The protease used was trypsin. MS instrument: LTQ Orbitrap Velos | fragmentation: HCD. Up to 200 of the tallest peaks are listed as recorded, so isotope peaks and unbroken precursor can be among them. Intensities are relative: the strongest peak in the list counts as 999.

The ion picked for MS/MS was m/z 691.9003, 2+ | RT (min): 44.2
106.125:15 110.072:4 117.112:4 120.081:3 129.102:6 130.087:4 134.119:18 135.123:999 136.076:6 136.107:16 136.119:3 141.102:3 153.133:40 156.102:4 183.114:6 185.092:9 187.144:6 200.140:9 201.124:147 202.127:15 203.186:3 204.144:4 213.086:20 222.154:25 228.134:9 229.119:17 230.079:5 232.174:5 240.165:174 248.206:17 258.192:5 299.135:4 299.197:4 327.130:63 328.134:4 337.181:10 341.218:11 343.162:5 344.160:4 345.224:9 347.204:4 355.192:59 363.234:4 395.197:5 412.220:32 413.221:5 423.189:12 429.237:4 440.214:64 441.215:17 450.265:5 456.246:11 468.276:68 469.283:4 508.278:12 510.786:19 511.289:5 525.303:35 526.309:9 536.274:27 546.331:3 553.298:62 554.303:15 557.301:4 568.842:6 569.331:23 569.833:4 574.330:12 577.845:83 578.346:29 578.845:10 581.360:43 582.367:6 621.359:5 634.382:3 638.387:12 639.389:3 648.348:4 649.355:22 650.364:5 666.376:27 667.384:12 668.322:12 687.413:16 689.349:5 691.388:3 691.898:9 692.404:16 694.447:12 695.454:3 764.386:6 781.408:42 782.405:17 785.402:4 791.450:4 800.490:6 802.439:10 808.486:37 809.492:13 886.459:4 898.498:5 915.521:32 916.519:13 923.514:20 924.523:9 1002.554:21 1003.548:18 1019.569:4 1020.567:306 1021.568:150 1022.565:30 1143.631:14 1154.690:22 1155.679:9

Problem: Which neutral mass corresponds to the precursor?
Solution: In daltons, 1381.786, from (m/z − 1.00728) × 2.

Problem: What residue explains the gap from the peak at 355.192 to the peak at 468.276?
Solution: Gap of 113.084 observed, consistent with residue mass 113.084 for leucine or isoleucine (L/I).

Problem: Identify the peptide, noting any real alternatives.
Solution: DIK[+6.0201]PDNLLLDSK[+6.0201], almost certain

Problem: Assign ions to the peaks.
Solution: y1-H2O at 135.12 | y1-NH3 at 136.11 | y1 at 153.13 | internal PD-CO at 185.09 | internal NL-CO at 200.14 | a2 at 201.12 | a2 M+1 at 202.13 | internal PD at 213.09 | y2-H2O at 222.15 | internal NL at 228.13 | b2 at 229.12 | internal DN at 230.08 | internal K[+6.0201]P at 232.17 | y2 at 240.17 | internal IK[+6.0201] at 248.21 | internal PDN at 327.13 | internal PDN M+1 at 328.13 | y3-H2O at 337.18 | internal NLL at 341.22 | internal DNL at 343.16 | b3-H2O at 345.22 | internal K[+6.0201]PD at 347.20 | y3 at 355.19 | b3 at 363.23 | internal LLDS at 429.24 | internal PDNL at 440.21 | internal PDNL M+1 at 441.22 | y4-H2O at 450.27 | internal DNLL at 456.25 | y4 at 468.28 | y4 M+1 at 469.28 | y9 2+ at 510.79 | y9 2+ M+1 at 511.29 | internal PDNLL at 553.30 | internal PDNLL M+1 at 554.30 | b5-H2O at 557.30 | y10-H2O 2+ at 568.84 | y10-NH3 2+ at 569.33 | y10-NH3 2+ M+1 at 569.83 | y10 2+ at 577.85 | y10 2+ M+1 at 578.35 | y10 2+ M+2 at 578.85 | y5 at 581.36 | y5 M+1 at 582.37 | y11 2+ at 634.38 | b6 at 689.35 | p 2+ at 691.90 | y6 at 694.45 | y6 M+1 at 695.45 | b7 at 802.44 | y7 at 808.49 | y7 M+1 at 809.49 | b8-NH3 at 898.50 | b8 at 915.52 | b8 M+1 at 916.52 | y8 at 923.51 | y8 M+1 at 924.52 | y9-H2O at 1002.55 | y9 at 1020.57 | y9 M+1 at 1021.57 | y9 M+2 at 1022.57 | b10 at 1143.63 | y10 at 1154.69